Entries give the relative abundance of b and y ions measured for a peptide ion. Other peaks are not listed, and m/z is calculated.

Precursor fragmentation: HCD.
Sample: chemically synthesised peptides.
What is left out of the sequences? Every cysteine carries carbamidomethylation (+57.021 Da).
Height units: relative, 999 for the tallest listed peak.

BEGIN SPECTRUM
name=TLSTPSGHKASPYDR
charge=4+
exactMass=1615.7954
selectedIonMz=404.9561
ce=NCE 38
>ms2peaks
(175.119, 859) = y1
(215.139, 180) = b2
(275.635, 150) = y4(2+)
(290.146, 190) = y2
(373.184, 20) = y10(3+)
(418.717, 40) = y7(2+)
(453.209, 310) = y3
(487.246, 150) = y8(2+)
(515.757, 90) = y9(2+)
(550.262, 619) = y4
(559.273, 230) = y10(2+)
(607.799, 190) = y11(2+)
(637.294, 500) = y5
(708.331, 999) = y6
(836.426, 619) = y7
(973.485, 40) = y8
(1030.506, 40) = y9
(1117.538, 50) = y10
END SPECTRUM

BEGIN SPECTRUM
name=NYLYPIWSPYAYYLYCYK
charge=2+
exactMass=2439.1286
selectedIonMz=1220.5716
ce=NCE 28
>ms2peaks
(278.114, 460) = b2
(310.176, 30) = y2
(391.198, 999) = b3
(470.207, 60) = y3
(554.261, 120) = b4
(633.270, 80) = y4
(651.314, 30) = b5
(746.354, 50) = y5
(764.398, 30) = b6
(909.417, 90) = y6
(943.945, 190) = y14(2+)
(950.477, 40) = b7
(1025.476, 150) = y15(2+)
(1037.509, 30) = b8
(1072.481, 60) = y7
(1143.518, 40) = y8
(1403.634, 280) = y10
(1490.666, 200) = y11
(1676.745, 70) = y12
(1886.882, 130) = y14
END SPECTRUM

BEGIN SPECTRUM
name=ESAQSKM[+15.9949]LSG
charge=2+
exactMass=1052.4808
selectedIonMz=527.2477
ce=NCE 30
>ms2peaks
(163.071, 999) = y2
(217.082, 180) = b2
(446.216, 170) = b8(2+)
(551.286, 170) = y5
(631.305, 130) = b6
(638.318, 799) = y6
(766.376, 160) = y7
(778.340, 310) = b7
(837.413, 300) = y8
(891.424, 170) = b8
END SPECTRUM

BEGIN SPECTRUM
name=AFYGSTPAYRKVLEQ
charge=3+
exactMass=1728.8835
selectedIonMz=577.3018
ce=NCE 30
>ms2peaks
(147.076, 180) = y1
(219.113, 270) = b2
(276.119, 20) = y2
(382.176, 20) = b3
(389.203, 20) = y3
(552.314, 250) = y9(2+)
(602.838, 90) = y10(2+)
(616.366, 10) = y5
(646.354, 120) = y11(2+)
(674.865, 779) = y12(2+)
(756.396, 999) = y13(2+)
(772.468, 20) = y6
(829.930, 20) = y14(2+)
(935.531, 20) = y7
(1006.568, 20) = y8
(1103.621, 150) = y9
END SPECTRUM

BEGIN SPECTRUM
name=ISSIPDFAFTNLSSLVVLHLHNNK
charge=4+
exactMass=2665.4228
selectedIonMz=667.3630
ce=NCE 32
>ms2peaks
(147.113, 40) = y1
(201.123, 360) = b2
(261.156, 110) = y2
(288.155, 270) = b3
(375.199, 250) = y3
(381.704, 60) = y6(2+)
(401.239, 140) = b4
(438.246, 50) = y7(2+)
(487.780, 120) = y8(2+)
(512.258, 360) = y4
(537.314, 180) = y9(2+)
(593.856, 130) = y10(2+)
(613.319, 240) = b6
(625.342, 290) = y5
(637.372, 410) = y11(2+)
(680.888, 999) = y12(2+)
(737.430, 360) = y13(2+)
(756.071, 220) = y20(3+)
(760.388, 120) = b7
(762.401, 529) = y6
(794.452, 470) = y14(2+)
(831.425, 100) = b8
(844.976, 500) = y15(2+)
(875.485, 410) = y7
(918.510, 300) = y16(2+)
(954.029, 140) = y17(2+)
(974.553, 490) = y8
(978.493, 20) = b9
(1027.563, 90) = y18(2+)
(1073.621, 320) = y9
(1085.076, 60) = y19(2+)
(1133.603, 60) = y20(2+)
(1186.705, 80) = y10
(1193.584, 40) = b11
(1273.738, 110) = y11
(1360.770, 180) = y12
(1473.854, 30) = y13
END SPECTRUM

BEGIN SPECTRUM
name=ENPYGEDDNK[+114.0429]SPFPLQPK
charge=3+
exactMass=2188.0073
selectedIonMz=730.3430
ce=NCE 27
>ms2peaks
(147.113, 20) = y1
(244.093, 310) = b2
(244.166, 340) = y2
(291.684, 40) = y5(2+)
(341.146, 30) = b3
(365.218, 20) = y6(2+)
(372.224, 60) = y3
(413.745, 210) = y7(2+)
(457.261, 60) = y8(2+)
(485.308, 20) = y4
(504.209, 20) = b4
(561.230, 40) = b5
(578.330, 30) = y9(2+)
(582.361, 619) = y5
(635.351, 30) = y10(2+)
(690.273, 20) = b6
(729.429, 120) = y6
(750.378, 40) = y12(2+)
(814.899, 20) = y13(2+)
(826.482, 999) = y7
(843.410, 190) = y14(2+)
(913.514, 370) = y8
(924.942, 130) = y15(2+)
(973.468, 929) = y16(2+)
(1155.652, 20) = y9
(1269.695, 30) = y10
(1363.540, 20) = b11
(1384.722, 20) = y11
(1499.749, 20) = y12
END SPECTRUM

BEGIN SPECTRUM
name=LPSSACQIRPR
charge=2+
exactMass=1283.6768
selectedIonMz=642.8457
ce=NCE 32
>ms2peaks
(175.119, 120) = y1
(211.144, 90) = b2
(272.172, 220) = y2
(298.176, 50) = b3
(385.208, 20) = b4
(415.227, 20) = y6(2+)
(428.273, 40) = y3
(450.745, 20) = y7(2+)
(456.245, 20) = b5
(494.261, 60) = y8(2+)
(537.777, 100) = y9(2+)
(541.357, 10) = y4
(586.304, 999) = y10(2+)
(669.415, 40) = y5
(744.334, 30) = b7
(829.446, 60) = y6
(857.419, 20) = b8
(900.483, 40) = y7
(987.515, 40) = y8
(1013.520, 110) = b9
(1074.547, 90) = y9
(1110.572, 30) = b10
(1171.600, 20) = y10
END SPECTRUM

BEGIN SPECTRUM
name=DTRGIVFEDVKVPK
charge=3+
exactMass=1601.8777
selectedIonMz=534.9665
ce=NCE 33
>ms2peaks
(147.113, 350) = y1
(244.166, 470) = y2
(272.148, 30) = b5(2+)
(285.702, 160) = y5(2+)
(321.682, 50) = b6(2+)
(343.234, 140) = y3
(373.183, 20) = b3
(395.216, 30) = b7(2+)
(407.737, 40) = y7(2+)
(430.204, 50) = b4
(459.738, 20) = b8(2+)
(471.329, 150) = y4
(481.271, 190) = y8(2+)
(517.251, 50) = b9(2+)
(530.805, 20) = y9(2+)
(543.289, 509) = b5
(570.397, 110) = y5
(630.833, 20) = b11(2+)
(642.357, 999) = b6
(680.367, 160) = b12(2+)
(685.424, 290) = y6
(728.893, 40) = b13(2+)
(789.425, 230) = b7
(814.467, 180) = y7
(918.468, 110) = b8
(961.535, 140) = y8
(1033.495, 220) = b9
(1132.563, 100) = b10
END SPECTRUM

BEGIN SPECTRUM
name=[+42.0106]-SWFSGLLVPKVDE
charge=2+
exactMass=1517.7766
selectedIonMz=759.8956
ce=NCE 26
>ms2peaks
(148.060, 70) = y1
(263.087, 80) = y2
(316.129, 80) = b2
(362.156, 20) = y3
(463.198, 170) = b3
(490.251, 30) = y4
(550.230, 70) = b4
(587.304, 999) = y5
(602.335, 20) = y11(2+)
(607.251, 150) = b5
(686.372, 380) = y6
(720.335, 370) = b6
(799.456, 230) = y7
(833.419, 210) = b7
(912.540, 40) = y8
(932.488, 50) = b8
(969.562, 110) = y9
(1056.594, 120) = y10
(1203.662, 20) = y11
(1256.704, 50) = b11
(1371.731, 20) = b12
END SPECTRUM

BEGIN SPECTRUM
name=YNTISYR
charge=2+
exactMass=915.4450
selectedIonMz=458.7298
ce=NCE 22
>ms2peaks
(175.119, 90) = y1
(278.114, 589) = b2
(338.182, 60) = y2
(377.198, 20) = y6(2+)
(379.161, 200) = b3
(425.214, 669) = y3
(492.245, 20) = b4
(538.298, 370) = y4
(639.346, 999) = y5
(753.389, 290) = y6
END SPECTRUM

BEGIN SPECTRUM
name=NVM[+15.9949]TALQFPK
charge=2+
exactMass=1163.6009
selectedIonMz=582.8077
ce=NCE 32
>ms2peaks
(147.113, 150) = y1
(214.119, 559) = b2
(244.166, 739) = y2
(361.154, 280) = b3
(391.234, 529) = y3
(462.202, 70) = b4
(476.252, 120) = y8(2+)
(519.293, 240) = y4
(525.786, 50) = y9(2+)
(632.377, 410) = y5
(646.323, 40) = b6
(703.414, 500) = y6
(774.381, 20) = b7
(804.461, 999) = y7
(951.497, 979) = y8
END SPECTRUM

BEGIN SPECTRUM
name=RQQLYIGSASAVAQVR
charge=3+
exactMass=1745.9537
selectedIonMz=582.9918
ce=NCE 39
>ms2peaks
(175.119, 360) = y1
(207.116, 50) = b3(2+)
(263.658, 70) = b4(2+)
(274.187, 80) = y2
(285.167, 50) = b2
(345.190, 90) = b5(2+)
(401.732, 30) = b6(2+)
(402.246, 150) = y3
(413.226, 300) = b3
(430.243, 40) = b7(2+)
(473.283, 689) = y4
(473.759, 30) = b8(2+)
(509.277, 40) = b9(2+)
(526.310, 679) = b4
(572.352, 639) = y5
(643.389, 400) = y6
(673.365, 30) = b13(2+)
(689.373, 999) = b5
(730.421, 659) = y7
(801.458, 150) = y8
(802.457, 290) = b6
(859.478, 220) = b7
(888.490, 100) = y9
(945.511, 300) = y10
(946.510, 220) = b8
(1017.548, 40) = b9
(1058.595, 50) = y11
(1104.580, 20) = b10
(1175.617, 40) = b11
END SPECTRUM

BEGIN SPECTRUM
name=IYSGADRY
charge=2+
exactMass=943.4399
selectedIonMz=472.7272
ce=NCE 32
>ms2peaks
(182.081, 20) = y1
(277.155, 70) = b2
(338.182, 110) = y2
(453.209, 20) = y3
(524.246, 30) = y4
(581.268, 140) = y5
(668.300, 999) = y6
(831.363, 310) = y7
END SPECTRUM